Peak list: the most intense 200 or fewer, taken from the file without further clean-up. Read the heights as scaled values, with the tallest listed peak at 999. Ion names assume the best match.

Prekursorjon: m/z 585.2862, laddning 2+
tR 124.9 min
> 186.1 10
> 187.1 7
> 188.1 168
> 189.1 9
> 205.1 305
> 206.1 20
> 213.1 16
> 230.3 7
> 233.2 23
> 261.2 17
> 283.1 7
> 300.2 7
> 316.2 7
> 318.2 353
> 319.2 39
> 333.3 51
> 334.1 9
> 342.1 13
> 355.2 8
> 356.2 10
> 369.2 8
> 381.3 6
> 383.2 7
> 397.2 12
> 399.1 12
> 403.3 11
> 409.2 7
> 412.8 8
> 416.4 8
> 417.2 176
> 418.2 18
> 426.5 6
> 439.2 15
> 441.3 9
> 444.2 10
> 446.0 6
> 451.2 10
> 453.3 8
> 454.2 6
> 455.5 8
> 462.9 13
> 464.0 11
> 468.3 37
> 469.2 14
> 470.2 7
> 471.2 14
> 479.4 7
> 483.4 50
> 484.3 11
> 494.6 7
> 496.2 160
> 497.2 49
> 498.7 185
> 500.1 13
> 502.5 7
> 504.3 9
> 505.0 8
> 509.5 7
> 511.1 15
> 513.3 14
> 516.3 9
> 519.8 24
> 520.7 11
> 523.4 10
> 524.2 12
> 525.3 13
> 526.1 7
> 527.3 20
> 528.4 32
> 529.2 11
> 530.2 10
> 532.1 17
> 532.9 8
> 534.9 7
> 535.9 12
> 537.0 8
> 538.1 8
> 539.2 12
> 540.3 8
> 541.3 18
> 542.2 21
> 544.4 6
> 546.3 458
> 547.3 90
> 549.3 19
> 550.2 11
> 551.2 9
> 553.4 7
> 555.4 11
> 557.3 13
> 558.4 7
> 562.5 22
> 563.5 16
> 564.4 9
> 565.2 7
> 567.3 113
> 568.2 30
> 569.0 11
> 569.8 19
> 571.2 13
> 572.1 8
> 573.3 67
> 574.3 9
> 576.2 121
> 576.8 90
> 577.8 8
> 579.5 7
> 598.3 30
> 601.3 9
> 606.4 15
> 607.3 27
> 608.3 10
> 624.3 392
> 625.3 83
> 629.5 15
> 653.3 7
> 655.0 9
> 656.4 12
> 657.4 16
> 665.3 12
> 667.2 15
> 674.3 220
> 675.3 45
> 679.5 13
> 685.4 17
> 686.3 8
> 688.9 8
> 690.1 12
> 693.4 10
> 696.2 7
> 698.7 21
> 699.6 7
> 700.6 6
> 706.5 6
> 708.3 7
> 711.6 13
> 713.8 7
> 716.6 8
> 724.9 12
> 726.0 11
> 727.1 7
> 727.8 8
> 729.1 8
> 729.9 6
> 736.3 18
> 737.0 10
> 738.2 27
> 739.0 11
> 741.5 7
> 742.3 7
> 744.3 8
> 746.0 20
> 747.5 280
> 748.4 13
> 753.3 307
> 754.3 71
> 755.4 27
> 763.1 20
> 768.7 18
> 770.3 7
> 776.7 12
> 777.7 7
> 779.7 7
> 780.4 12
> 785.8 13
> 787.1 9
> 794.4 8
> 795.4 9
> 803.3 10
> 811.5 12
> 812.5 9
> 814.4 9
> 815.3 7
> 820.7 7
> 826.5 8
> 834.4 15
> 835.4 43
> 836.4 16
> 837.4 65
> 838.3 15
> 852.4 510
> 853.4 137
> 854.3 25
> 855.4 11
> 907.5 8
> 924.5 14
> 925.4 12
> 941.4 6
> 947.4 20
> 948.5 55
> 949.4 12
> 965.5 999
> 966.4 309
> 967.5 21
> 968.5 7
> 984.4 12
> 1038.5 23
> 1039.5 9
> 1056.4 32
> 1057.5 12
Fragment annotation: y1 205.1 | y2 318.2 | y3 417.2 | y4 546.3 | y5 674.3 | y6 837.4 | b3 333.3 | b4 496.2 | b5 624.3 | b6 753.3 | b7 852.4 | b8 965.5 | y4-H2O 528.4 | b5-NH3 607.3 | b7-NH3 835.4 | b8-NH3 948.5 | a4 468.3 | precursor-H2O++ 576.2 | y3 13C 418.2 | b4 13C 497.2 | y4-H2O 13C 529.2 | y4 13C 547.3 | b5-NH3 13C 608.3 | b5 13C 625.3 | y5 13C 675.3 | b6 13C 754.3 | b7-NH3 13C 836.4 | y6 13C 838.3 | b7 13C 853.4 | b8-NH3 13C 949.4 | b8 13C 966.4
ID: GQFYQEVLW [near certain]
Precursor error: +2.2 ppm | Bonds covered: 6 of 8 | Taxon: Homo sapiens | Measured neutral mass: 1168.558 Da

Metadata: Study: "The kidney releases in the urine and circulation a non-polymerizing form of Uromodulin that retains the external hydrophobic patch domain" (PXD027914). Taxon: Homo sapiens. Conditions of this sample: method: Orbitrap Fusion Lumos, chymotrypsin digest, CID. Enzymatic digestion was performed using chymotrypsin. Fragmentation method: CID. MS2 resolution: low (0.5 m/z tolerance).